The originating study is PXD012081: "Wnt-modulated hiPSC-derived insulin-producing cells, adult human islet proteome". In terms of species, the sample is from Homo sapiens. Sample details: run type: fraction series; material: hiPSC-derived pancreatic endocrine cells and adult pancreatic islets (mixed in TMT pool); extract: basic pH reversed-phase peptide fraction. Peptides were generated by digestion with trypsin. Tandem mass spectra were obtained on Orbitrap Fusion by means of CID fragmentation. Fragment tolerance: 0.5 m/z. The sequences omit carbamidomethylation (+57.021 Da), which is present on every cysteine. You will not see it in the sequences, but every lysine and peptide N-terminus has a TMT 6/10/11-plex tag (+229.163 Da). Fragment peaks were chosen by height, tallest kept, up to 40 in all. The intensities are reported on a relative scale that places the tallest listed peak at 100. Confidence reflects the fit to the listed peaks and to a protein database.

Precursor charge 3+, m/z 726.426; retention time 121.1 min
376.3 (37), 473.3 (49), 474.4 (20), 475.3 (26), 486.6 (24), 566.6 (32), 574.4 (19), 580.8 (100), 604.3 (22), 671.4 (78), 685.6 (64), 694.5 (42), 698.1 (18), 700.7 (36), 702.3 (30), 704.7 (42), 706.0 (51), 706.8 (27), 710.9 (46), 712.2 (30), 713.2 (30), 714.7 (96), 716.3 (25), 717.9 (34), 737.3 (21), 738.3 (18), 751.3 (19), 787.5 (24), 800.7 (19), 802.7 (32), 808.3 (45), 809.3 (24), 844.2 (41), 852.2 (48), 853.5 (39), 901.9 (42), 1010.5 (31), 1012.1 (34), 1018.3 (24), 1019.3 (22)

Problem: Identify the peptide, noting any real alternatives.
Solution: EKPSVCPLGFEVK (prob. 0.99)

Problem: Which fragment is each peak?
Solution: y1 376.3, y2 475.3, y3 604.3, b8++ 685.6, b2 716.3, y4 751.3, b10++ 787.5, y5 808.3, y5 iso1 809.3, b11++ 852.2, b12++ 901.9

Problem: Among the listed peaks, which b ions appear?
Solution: b2, b8, b10, b11 and b12.

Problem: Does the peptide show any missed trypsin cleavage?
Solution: None.

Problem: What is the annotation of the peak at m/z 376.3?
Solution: m/z 376.3 is identified as y1, representing the last residue (K), charge 1+.